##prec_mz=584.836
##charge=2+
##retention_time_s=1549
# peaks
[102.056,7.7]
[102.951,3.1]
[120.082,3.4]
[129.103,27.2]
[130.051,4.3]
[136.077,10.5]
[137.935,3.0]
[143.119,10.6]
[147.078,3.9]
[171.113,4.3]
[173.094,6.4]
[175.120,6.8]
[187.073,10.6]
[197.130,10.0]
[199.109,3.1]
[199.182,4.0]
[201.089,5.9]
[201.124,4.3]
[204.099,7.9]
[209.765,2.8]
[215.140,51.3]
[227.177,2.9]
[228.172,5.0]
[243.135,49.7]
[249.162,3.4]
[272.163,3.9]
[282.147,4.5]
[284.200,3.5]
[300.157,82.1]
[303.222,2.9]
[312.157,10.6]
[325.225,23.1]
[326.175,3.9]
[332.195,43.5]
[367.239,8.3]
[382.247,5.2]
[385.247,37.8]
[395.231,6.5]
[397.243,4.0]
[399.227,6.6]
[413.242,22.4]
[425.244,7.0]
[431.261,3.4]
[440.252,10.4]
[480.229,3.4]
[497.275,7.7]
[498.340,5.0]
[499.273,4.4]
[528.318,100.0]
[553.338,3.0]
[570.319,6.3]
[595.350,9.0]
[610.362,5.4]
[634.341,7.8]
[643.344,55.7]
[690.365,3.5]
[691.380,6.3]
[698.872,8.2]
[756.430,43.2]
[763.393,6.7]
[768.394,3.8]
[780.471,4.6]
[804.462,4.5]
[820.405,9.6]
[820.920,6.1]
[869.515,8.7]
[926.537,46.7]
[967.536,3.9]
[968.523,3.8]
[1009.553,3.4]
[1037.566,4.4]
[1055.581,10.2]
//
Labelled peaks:
  147.078 y1 +Q
  204.099 y2 +G
  332.195 y3 +K
  431.261 y4 +V
  528.318 y5 +P
  643.344 y6 +D
  756.430 y7 +I
  869.515 y8 +L
  926.537 y9 +G
  1055.581 y10 +E
  243.135 b2 +LE
  300.157 b3 +G
  413.242 b4 +L
  130.051 y1-17
  187.073 y2-17
  1037.566 y10-18
  282.147 b3-18
  395.231 b4-18
  215.140 a2
  272.163 a3
  385.247 a4
  143.119 internal GL-28
  171.113 internal GL
  197.130 internal PV
  199.182 internal LI-28
  227.177 internal LI
  228.172 internal VK
  284.200 internal GLI
  312.157 internal DPV
  325.225 internal PVK
  326.175 internal IDP
  382.247 internal PVKG
  399.227 internal GLID
  425.244 internal IDPV
  440.252 internal DPVK
  102.056 imm. E
Peptide: LEGLIDPVKGQ
Probability: 99%
Alternatives: none
Modifications: none
Molecular formula: C52H89N13O17
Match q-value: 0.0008
Specificity: one end was not made by the enzyme
Residues whose order the peaks leave open: none

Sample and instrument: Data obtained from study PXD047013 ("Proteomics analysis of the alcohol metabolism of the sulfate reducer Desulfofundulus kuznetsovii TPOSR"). The sample derives from Desulfofundulus sp. TPOSR. The sample: strain: TPOSR (DSM 110707); genome: GCF_011393055.1; material: cells; treatment: methanol (20 mM) as electron donor; time: mid-exponential phase. Digest: trypsin. Recorded with HCD fragmentation (instrument: Orbitrap Exploris 480).